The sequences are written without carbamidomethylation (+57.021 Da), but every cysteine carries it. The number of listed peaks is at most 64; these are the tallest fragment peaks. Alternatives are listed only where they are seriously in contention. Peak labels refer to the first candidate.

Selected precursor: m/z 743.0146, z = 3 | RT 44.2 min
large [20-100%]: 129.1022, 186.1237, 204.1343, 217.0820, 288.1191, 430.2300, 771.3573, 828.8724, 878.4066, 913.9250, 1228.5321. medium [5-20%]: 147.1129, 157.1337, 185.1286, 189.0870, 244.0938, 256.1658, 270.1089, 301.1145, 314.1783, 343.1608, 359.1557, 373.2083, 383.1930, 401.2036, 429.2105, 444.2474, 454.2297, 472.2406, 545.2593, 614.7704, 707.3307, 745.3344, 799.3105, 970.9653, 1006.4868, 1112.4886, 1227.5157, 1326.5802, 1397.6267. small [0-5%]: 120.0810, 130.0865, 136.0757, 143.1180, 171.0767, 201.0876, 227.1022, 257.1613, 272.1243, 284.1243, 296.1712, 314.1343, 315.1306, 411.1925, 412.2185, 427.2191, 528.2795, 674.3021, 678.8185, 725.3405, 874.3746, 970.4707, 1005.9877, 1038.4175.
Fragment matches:
  147.11 y1
  204.13 y2
  430.23 y4
  545.26 y5
  674.30 y6
  745.33 y7
  874.37 y8
  1228.53 y12
  614.77 y12^2
  678.82 y13^2
  707.33 y14^2
  771.36 y16^2
  828.87 y17^2
  878.41 y18^2
  913.93 y19^2
  970.47 y20^2
  1005.99 y21^2
  217.08 b2
  288.12 b3
  401.20 b4
  472.24 b5
  129.10 y1-H2O
  130.09 y1-NH3
  186.12 y2-H2O
  412.22 y4-H2O
  270.11 b3-H2O
  383.19 b4-H2O
  454.23 b5-H2O
  725.34 b8-H2O
  189.09 a2
  373.21 a4
  444.25 a5
  157.13 internal-AL-CO
  185.13 internal-AL
  201.09 internal-EA
  227.10 internal-PE
  244.09 internal-DGA
  256.17 internal-ALA
  257.16 internal-AGK
  272.12 internal-VDG
  284.12 internal-PEG
  301.11 internal-DGAG
  343.16 internal-AVDG
  970.97 y20^2 isotope
  1006.49 y21^2 isotope
Call: SEALAVDGAGKPGAEEAQ[Deamidated]DPEGK
Est. probability: 99%
Other contenders: nothing close
Mods: deamidation on Q18
Molecular formula: C92H147N25O39
Calculated mass: 2226.0288 Da
Bonds covered: 16 of 22
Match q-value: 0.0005
Protein: Chromogranin-A (CHGA, P10645)
Location: 272-294
Precursor neutral mass: 2226.022 Da
Stretches of unproven order: S1-E2, G8-A9, P12-E15, P20-E21

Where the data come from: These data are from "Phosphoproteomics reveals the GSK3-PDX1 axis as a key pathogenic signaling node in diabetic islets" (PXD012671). Species in the dataset: Homo sapiens and Mus musculus. Sample details: material: pancreatic islets. Digestion of the proteins employed trypsin. How were the spectra acquired? On Q Exactive, using HCD.